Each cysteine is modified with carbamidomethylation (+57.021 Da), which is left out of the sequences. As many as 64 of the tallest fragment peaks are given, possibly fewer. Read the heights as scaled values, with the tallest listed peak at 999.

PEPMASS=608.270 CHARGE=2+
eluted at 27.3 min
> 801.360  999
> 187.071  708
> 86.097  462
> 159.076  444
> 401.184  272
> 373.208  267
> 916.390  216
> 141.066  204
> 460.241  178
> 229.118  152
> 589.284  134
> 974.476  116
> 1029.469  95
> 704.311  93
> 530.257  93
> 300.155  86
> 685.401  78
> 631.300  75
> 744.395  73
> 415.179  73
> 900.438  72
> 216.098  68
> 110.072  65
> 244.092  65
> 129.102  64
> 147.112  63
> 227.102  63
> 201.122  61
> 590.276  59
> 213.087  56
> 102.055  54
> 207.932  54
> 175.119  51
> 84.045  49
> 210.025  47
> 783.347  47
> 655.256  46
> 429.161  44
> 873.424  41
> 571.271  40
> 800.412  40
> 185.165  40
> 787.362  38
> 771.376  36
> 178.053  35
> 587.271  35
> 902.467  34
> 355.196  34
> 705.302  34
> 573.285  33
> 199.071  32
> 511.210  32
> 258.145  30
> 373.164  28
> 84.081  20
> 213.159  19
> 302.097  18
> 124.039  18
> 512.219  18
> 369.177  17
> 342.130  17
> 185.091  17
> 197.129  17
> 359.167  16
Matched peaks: 84.045 is immonium E-18, 84.081 is immonium K-17, 86.097 is immonium L/I, 102.055 is immonium E, 129.102 is y1-18, 147.112 is y1, 159.076 is a2, 185.091 is int(SP), 187.071 is b2, 201.122 is int(LD-28), 213.087 is int(DP), 227.102 is int(PE), 229.118 is int(LD), 258.145 is y2-18, 300.155 is b3, 342.130 is int(PDE), 355.196 is y3-18, 373.208 is y3, 401.184 is y7(2+), 415.179 is b4, 429.161 is int(PDES), 460.241 is y4, 571.271 is y5-18, 589.284 is y5, 655.256 is int(PDESPE), 704.311 is y6, 783.347 is y7-18, 801.360 is y7, 916.390 is y8, 1029.469 is y9
Call: GELDPDESPEK
ID confidence: 99%
Not ruled out: none close
Explained intensity: 74%; Bonds covered: 8 of 10; Protein match: MutT-like protein (RAM_39435, A0A9R0P507); Location: 44-54; Species: Amycolatopsis mediterranei; Precursor neutral mass: 1214.525 Da

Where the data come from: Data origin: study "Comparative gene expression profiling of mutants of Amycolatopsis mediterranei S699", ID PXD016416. Sample: Amycolatopsis mediterranei S699. Sample conditions: material: cells. For digestion, trypsin was used. For these measurements the instrument was Q Exactive.